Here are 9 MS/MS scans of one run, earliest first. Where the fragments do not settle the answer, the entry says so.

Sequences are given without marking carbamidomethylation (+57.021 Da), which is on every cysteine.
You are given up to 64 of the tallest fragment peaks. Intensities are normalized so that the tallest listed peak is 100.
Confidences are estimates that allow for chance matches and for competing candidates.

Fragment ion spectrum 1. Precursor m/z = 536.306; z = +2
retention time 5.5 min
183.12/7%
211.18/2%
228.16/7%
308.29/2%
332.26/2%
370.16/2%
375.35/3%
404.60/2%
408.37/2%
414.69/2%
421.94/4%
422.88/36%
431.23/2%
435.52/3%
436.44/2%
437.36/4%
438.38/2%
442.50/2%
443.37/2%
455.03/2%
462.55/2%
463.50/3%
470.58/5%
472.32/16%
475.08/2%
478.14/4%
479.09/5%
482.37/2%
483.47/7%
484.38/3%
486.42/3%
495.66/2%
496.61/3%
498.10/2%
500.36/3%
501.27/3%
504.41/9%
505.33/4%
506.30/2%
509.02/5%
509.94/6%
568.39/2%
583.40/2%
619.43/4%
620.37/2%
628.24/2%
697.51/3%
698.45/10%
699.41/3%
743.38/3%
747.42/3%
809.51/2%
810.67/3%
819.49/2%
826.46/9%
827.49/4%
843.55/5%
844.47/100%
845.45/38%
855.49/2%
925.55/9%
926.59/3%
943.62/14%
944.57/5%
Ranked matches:
1. KVPKDQ[Deamidated]IDK: confident
Intensity explained: 67%; Neutral mass: 1070.597 Da
Explained peaks: {"y3 +IDK": 375.35, "y4 +Q[Deamidated]": 504.41, "y5 +D": 619.43, "y6 +K": 747.42, "y7 +P": 844.47, "y7^2+": 422.88, "y8 +V": 943.62, "y8^2+": 472.32, "b2 +KV": 228.16, "b5 +PKD": 568.39, "b6 +Q[Deamidated]": 697.51, "b7 +I": 810.67, "b8 +D": 925.55, "y4-18": 486.42, "y7-18": 826.46, "b4-18": 435.52, "y4 isotope": 505.33, "y5 isotope": 620.37, "y7 isotope": 845.45, "y8 isotope": 944.57}

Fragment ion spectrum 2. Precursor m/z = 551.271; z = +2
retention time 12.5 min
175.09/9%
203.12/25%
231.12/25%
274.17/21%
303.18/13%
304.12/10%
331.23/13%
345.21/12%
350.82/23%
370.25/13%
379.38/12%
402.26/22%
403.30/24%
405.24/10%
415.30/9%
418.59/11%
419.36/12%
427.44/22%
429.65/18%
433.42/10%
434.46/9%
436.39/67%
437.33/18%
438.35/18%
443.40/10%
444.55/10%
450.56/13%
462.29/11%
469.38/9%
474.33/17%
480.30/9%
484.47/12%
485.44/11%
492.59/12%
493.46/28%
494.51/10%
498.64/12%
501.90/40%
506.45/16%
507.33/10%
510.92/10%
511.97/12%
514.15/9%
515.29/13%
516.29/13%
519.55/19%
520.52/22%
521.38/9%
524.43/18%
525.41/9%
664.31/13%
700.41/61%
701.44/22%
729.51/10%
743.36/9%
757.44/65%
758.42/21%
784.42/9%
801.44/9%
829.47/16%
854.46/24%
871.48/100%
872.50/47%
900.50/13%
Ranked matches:
1. VMNGPQ[Deamidated]AEVR: probable
Intensity explained: 53%; Neutral mass: 1100.527 Da
Explained peaks: {"y1 +R": 175.09, "y2 +V": 274.17, "y3 +E": 403.30, "y4 +A": 474.33, "y6 +PQ[Deamidated]": 700.41, "y6^2+": 350.82, "y7 +G": 757.44, "y7^2+": 379.38, "y8 +N": 871.48, "y8^2+": 436.39, "y9^2+ +M": 501.90, "b2 +VM": 231.12, "b3 +N": 345.21, "b4 +G": 402.26, "y8-17": 854.46, "a2": 203.12, "y6 isotope": 701.44, "y7 isotope": 758.42, "y8 isotope": 872.50}

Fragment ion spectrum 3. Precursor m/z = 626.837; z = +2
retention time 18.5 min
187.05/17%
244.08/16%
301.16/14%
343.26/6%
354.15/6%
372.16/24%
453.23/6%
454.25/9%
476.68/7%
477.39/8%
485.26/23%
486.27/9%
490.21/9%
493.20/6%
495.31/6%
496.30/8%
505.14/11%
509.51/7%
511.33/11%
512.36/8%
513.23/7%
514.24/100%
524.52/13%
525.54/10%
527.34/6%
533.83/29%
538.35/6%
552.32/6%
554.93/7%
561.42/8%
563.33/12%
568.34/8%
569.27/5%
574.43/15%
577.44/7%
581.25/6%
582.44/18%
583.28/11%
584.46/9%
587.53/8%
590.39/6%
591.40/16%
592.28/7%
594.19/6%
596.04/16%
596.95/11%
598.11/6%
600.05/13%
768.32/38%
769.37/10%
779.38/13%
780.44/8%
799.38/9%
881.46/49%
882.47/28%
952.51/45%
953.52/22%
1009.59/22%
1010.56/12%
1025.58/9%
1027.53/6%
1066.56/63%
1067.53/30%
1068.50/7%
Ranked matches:
1. RAPEGTGVIAGGPA: confident
Intensity explained: 55%; Neutral mass: 1251.659 Da; Cleavage: one end was not made by the enzyme
Explained peaks: {"y2 +PA": 187.05, "y3 +G": 244.08, "y4 +G": 301.16, "y5 +A": 372.16, "y6 +I": 485.26, "y10": 799.38, "y12 +PE": 1025.58, "b4": 454.25, "b5 +G": 511.33, "b8 +TGV": 768.32, "b9 +I": 881.46, "b10 +A": 952.51, "b11 +G": 1009.59, "b12 +G": 1066.56, "b12^2+": 533.83, "b13^2+ +P": 582.44, "y5-18": 354.15, "b5-18": 493.20, "b6-18": 594.19, "y6 isotope": 486.27, "b8 isotope": 769.37, "b9 isotope": 882.47, "b10 isotope": 953.52, "b11 isotope": 1010.56, "b12 isotope": 1067.53}

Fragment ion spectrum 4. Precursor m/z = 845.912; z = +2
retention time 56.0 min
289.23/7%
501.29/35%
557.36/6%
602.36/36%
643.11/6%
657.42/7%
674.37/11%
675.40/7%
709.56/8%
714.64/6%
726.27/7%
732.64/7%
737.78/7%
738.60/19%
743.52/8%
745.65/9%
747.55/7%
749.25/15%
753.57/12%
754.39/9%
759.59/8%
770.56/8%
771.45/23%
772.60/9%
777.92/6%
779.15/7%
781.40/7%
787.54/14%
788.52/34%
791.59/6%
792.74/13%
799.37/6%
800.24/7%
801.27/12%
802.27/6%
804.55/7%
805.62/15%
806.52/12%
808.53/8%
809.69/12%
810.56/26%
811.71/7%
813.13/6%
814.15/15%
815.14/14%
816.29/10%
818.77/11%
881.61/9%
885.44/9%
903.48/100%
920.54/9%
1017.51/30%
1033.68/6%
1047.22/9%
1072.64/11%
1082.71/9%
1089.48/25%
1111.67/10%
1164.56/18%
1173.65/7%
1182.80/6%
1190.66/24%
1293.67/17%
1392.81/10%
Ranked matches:
1. ANIVEFNPGFTPN[Deamidated]NR: likely
2. ANIVEFNPGFTPNN[Deamidated]R: unlikely
Neutral mass: 1689.809 Da
Explained peaks for the leading candidate: {"y2 +NR": 289.23, "y4 +PN[Deamidated]": 501.29, "y5 +T": 602.36, "y8 +PGF": 903.48, "y9 +N": 1017.51, "y10 +F": 1164.56, "y11 +E": 1293.67, "y12 +V": 1392.81, "y13^2+ +I": 753.57, "y14^2+ +N": 810.56, "b6": 674.37, "b7 +N": 788.52, "b8 +P": 885.44, "b10 +GF": 1089.48, "b11 +T": 1190.66, "b6-17": 657.42, "b7-18": 770.56, "b7-17": 771.45, "b10-17": 1072.64, "b11-17": 1173.65, "b7-17 isotope": 772.60}

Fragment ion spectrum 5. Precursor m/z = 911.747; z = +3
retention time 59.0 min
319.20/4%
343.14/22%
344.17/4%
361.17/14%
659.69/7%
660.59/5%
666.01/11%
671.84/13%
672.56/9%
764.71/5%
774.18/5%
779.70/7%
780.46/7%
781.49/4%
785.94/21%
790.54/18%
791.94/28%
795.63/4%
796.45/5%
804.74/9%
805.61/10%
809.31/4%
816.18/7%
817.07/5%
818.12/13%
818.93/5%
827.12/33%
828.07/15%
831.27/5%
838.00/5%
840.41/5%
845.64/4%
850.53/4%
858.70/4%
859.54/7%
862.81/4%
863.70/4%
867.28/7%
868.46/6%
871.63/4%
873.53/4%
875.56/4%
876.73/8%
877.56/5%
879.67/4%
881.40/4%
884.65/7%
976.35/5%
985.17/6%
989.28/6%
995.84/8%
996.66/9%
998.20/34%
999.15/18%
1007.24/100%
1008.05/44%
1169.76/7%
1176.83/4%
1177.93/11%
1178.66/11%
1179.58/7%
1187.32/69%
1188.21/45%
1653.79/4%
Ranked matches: no peptide assigned
Neutral mass: 2732.219 Da

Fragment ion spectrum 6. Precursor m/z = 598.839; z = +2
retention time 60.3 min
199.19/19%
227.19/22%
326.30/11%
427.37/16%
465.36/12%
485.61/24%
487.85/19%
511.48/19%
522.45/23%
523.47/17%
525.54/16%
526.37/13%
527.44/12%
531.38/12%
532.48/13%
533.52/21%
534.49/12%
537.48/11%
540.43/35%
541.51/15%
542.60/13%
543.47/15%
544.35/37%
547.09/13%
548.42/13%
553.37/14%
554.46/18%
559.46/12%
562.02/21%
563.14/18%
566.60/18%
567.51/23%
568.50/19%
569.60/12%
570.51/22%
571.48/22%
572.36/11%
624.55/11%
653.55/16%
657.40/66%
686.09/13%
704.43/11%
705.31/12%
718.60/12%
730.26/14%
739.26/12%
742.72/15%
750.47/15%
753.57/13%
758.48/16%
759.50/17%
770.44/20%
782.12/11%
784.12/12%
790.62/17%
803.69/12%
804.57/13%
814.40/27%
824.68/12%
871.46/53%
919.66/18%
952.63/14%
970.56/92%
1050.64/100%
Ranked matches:
1. ILVTLLHEMQ: possible
2. IIVTLLHEMQ: possible
Neutral mass: 1195.663 Da
Explained peaks for the leading candidate: {"y4": 544.35, "y5 +L": 657.40, "y6 +L": 770.44, "y7 +T": 871.46, "y8 +V": 970.56, "b2 +IL": 227.19, "b3 +V": 326.30, "b4 +T": 427.37, "b5 +L": 540.43, "b6 +L": 653.55, "b7 +H": 790.62, "b8 +E": 919.66, "b9 +M": 1050.64, "b5-18": 522.45, "a2": 199.19, "b5 isotope": 541.51}

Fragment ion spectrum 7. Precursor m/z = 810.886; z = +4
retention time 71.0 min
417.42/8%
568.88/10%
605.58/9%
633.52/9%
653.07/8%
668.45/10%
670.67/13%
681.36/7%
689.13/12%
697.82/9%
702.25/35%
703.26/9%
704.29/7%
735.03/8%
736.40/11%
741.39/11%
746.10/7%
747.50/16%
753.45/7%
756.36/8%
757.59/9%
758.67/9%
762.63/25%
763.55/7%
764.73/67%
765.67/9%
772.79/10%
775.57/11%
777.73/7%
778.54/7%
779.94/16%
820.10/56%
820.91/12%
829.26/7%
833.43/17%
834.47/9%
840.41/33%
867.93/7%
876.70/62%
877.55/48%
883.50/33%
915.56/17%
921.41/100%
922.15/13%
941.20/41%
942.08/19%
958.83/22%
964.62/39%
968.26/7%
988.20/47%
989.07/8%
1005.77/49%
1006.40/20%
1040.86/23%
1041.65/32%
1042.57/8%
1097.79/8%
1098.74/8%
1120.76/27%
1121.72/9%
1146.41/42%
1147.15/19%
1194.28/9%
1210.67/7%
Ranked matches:
1. EFAENEVKPLAEEIDEEERFPMETVEK as its M+3 isotope: confident
Intensity explained: 59%; Neutral mass: 3239.515 Da (M+3 peak)
Explained peaks: {"y6": 736.40, "y7 +P": 833.43, "y7^2+": 417.42, "y9^2+ +RF": 568.88, "y10^2+ +E": 633.52, "y11^2+ +E": 697.82, "y12^2+ +E": 762.63, "y13^2+ +D": 820.10, "y14^2+ +I": 876.70, "y15^2+ +E": 941.20, "y16^2+ +E": 1005.77, "y17^2+ +A": 1040.86, "y18^2+ +L": 1097.79, "y19^2+ +P": 1146.41, "y19^3+": 764.73, "y21^3+ +VK": 840.41, "y22^3+ +E": 883.50, "b6-18": 702.25, "b13-18^2+": 735.03, "b19-18^2+": 1120.76, "b20-18^2+": 1194.28, "y23^3+ or b23^3+": 921.41, "y25^3+ or b25^3+": 988.20, "y7 isotope": 834.47}

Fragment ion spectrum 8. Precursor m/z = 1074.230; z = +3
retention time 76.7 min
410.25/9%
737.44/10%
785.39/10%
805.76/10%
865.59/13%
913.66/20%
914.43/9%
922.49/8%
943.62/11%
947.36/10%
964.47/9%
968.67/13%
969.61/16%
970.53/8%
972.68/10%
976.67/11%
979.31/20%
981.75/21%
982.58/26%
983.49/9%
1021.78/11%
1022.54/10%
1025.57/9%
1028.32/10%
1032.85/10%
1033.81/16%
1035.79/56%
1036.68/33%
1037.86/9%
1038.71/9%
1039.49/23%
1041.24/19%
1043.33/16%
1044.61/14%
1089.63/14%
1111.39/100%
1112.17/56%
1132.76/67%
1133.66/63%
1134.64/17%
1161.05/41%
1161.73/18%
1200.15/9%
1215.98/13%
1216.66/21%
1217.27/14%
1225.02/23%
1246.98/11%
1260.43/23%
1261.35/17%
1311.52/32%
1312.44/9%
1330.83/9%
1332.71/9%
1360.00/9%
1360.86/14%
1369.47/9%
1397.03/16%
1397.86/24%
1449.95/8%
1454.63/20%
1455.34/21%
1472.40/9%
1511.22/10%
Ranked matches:
1. QAIDGDTAQVGPQISEHLNIPVISYAQN[Deamidated]LK: likely
2. QAIDGDTAQVGPQISEHLNIPVISYAQ[Deamidated]NLK: unlikely
Neutral mass: 3219.668 Da
Explained peaks for the leading candidate: {"y6": 737.44, "y12": 1360.86, "y20^2+": 1111.39, "y21^2+ +V": 1161.05, "y22^2+ +Q": 1225.02, "y24^2+ +TA": 1311.52, "y27^2+ +DGD": 1454.63, "y28^2+ +I": 1511.22, "b20^2+": 1044.61, "b4-18": 410.25, "b11-17": 1039.49, "b17-18^2+": 865.59, "b20-18^2+": 1035.79, "b28-18^2+": 1472.40, "b26^2+ or y25-18^2+": 1360.00}

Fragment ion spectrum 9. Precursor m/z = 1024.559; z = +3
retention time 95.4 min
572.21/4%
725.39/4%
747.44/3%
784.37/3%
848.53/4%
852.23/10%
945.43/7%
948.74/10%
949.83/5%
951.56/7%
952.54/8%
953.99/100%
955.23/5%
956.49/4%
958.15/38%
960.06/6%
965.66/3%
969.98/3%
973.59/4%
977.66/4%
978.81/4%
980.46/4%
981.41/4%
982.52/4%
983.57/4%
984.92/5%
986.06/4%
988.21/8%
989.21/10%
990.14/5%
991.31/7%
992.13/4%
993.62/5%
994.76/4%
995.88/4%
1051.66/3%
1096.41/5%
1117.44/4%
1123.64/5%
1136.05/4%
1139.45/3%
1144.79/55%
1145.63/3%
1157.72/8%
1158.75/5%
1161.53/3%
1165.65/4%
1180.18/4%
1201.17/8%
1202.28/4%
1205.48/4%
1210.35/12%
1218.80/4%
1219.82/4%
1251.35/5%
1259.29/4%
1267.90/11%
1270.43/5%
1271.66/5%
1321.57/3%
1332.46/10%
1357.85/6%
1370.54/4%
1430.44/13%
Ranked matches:
1. VLPVEDMPYLPN[Deamidated]GRPLDIVLNPLGVPSR: possible
Neutral mass: 3070.655 Da
Explained peaks: {"y7": 725.39, "y9 +LN": 952.54, "y10 +V": 1051.66, "y16^2+": 852.23, "y18^2+ +PN[Deamidated]": 958.15, "y21^2+ +PYL": 1144.79, "y22^2+ +M": 1210.35, "y23^2+ +D": 1267.90, "y24^2+ +E": 1332.46, "y26^2+ +PV": 1430.44, "y26^3+": 953.99, "b7": 784.37, "b10 +PYL": 1157.72, "b10 isotope": 1158.75}

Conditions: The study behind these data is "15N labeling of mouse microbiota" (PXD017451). Recorded for this sample: organism: Mus musculus gut microbiota; material: stool; treatment: 15N-labelled diet; mixture: labelled sample plus unlabelled day 0 reference. Proteins were proteolysed with trypsin. The mass spectrometer used was LTQ Orbitrap Elite, with CID as the fragmentation method. Fragments were measured at unit resolution, so match them within 0.5 m/z.